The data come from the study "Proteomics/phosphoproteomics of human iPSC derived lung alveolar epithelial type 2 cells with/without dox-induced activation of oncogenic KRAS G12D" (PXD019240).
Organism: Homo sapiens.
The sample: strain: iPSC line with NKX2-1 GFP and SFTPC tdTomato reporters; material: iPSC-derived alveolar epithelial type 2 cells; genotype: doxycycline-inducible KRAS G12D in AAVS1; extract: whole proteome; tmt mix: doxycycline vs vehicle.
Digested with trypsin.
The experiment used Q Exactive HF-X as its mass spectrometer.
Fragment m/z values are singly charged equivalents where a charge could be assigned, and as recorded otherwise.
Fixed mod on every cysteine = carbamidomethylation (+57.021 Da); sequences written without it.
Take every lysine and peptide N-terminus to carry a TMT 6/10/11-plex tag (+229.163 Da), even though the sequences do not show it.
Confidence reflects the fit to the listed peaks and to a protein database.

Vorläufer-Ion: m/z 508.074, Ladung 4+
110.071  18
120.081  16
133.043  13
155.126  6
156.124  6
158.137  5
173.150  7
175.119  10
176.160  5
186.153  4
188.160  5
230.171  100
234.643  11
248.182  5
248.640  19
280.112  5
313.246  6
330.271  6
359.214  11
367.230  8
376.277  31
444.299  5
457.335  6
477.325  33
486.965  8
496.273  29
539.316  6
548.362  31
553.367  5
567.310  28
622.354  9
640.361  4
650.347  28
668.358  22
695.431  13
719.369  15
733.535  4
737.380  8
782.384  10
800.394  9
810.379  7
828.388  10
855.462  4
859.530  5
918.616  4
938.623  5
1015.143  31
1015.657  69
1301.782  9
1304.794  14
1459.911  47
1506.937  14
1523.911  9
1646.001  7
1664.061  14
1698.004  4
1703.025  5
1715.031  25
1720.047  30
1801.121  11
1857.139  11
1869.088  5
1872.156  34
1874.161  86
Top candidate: HAEKIQMKK
Estimated probability: 0.85
Other possibilities: none
Intensity explained: 23%; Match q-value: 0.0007; Source protein: Ribosome biogenesis protein NSA2 homolog (NSA2, O95478); Stretches of unproven order: A2-E3, I5-M7
Marked peaks:
m/z 230.171: cleaved tag
m/z 376.277: y1
m/z 1015.143: precursor 2+
m/z 567.310: b3
m/z 110.071: H immonium
m/z 367.230: b1
m/z 539.316: a3
m/z 553.367: y5 2+
m/z 733.535: y2
m/z 640.361: b7-NH3 2+